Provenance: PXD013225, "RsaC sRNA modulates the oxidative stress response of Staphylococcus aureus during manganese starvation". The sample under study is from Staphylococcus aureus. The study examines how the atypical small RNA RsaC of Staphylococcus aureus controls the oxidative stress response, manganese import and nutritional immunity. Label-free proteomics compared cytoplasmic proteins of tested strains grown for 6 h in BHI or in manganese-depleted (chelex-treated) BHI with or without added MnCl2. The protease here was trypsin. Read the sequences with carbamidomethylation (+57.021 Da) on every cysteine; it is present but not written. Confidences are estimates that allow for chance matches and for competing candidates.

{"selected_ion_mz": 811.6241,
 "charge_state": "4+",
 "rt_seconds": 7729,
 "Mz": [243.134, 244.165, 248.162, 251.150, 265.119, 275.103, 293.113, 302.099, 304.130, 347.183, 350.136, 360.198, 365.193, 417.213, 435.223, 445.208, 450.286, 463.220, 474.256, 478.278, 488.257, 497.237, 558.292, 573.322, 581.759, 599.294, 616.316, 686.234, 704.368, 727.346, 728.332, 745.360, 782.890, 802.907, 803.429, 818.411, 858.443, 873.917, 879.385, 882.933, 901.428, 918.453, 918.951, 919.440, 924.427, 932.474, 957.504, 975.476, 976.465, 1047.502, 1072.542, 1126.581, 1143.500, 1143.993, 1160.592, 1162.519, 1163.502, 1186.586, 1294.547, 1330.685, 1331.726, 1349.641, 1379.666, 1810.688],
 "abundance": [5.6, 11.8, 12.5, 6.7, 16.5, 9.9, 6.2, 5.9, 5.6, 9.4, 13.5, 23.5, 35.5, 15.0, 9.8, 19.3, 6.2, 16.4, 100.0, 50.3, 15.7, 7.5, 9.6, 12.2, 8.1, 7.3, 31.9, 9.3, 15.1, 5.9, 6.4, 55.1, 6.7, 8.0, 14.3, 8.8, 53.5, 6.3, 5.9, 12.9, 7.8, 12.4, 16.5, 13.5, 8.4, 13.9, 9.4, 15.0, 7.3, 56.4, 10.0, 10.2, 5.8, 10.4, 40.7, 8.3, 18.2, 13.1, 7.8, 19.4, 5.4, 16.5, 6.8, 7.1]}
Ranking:
1. NIHIPNGDADDMNAEASKYNDVLEQQGQR at M+1: fairly high, 90%
Intensity explained: 54% | Bonds covered: 19 of 28 | Order not shown by the fragments: N1-H3, P5-A9, S17-K18, G27-R29
Interpreted peaks:
ion	m/z
b10	1047.502
y6	745.360
y7	858.443
b4	478.278
b3	365.193
y5	616.316
y3	360.198
y11	1349.641
y16 2+ isotope	918.951
y4	488.257
y17 2+	975.476
b9	932.474
y10	1186.586
y15 2+	882.933
y16 2+	918.453
b21 2+ isotope	1143.993
y9	1072.542
b3-H2O	347.183
y8	957.504
y14 2+	818.411
b11	1162.519
b11 2+	581.759
y5-NH3	599.294
y13 2+	782.890
internal IH	251.150
y6-NH3	728.332
y15-H2O 2+	873.917
a4	450.286
y6-H2O	727.346
internal DAD	302.099
b21 2+	1143.500
internal LE	243.134